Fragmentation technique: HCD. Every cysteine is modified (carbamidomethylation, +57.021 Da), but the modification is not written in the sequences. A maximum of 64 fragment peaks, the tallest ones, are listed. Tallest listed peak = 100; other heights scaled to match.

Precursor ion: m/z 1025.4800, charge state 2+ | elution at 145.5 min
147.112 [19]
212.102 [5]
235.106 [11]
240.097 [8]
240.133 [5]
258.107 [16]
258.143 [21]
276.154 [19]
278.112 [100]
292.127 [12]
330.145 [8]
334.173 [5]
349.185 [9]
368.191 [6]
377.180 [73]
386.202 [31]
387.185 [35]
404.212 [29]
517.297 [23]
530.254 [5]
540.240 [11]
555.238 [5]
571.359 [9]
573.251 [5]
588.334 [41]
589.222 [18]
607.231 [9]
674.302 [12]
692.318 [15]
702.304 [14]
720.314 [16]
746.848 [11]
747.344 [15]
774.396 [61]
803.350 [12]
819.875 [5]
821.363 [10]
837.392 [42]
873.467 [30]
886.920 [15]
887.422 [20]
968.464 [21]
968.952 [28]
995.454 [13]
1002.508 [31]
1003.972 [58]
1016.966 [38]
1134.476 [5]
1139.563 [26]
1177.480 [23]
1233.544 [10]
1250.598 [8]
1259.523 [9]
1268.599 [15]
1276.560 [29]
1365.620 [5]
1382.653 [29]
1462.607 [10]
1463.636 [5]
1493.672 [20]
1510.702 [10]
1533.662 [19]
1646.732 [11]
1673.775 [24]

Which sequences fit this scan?
- [Carbamyl]-AYVYQNEHEVGEAIQEK, probability 0.99

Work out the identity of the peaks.
147.112,y1 +K
276.154,y2 +E
404.212,y3 +Q
517.297,y4 +I
588.334,y5 +A
774.396,y7 +GE
873.467,y8 +V
1002.508,y9 +E
1139.563,y10 +H
1268.599,y11 +E
1382.653,y12 +N
1510.702,y13 +Q
1673.775,y14 +Y
837.392,y14(2+)
886.920,y15(2+) +V
968.464,y16(2+) +Y
278.112,b2 +[Carbamyl]-AY
377.180,b3 +V
540.240,b4 +Y
1177.480,b9
1276.560,b10 +V
1462.607,b12 +GE
1533.662,b13 +A
1646.732,b14 +I
258.143,y2-H2O
386.202,y3-H2O
387.185,y3-NH3
1250.598,y11-H2O
1365.620,y12-NH3
1493.672,y13-NH3
746.848,y13-H2O(2+)
747.344,y13-NH3(2+)
1259.523,b10-NH3
349.185,a3
1016.966,prec-NH3(2+)
240.097,int(QE-H2O)
258.107,int(QE)
292.127,int(YQ)
887.422,y15(2+) M+1

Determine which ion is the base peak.
The peak at m/z 278.112 belongs to b2, i.e. the first 2 residues (AY), charge 1+.

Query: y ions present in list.
y1, y2, y3, y4, y5, y7, y8, y9, y10, y11, y12, y13, y14, y15 and y16.

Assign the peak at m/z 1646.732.
You are looking at b14 at m/z 1646.732, which corresponds to the first 14 residues (AYVYQNEHEVGEAI), charge 1+.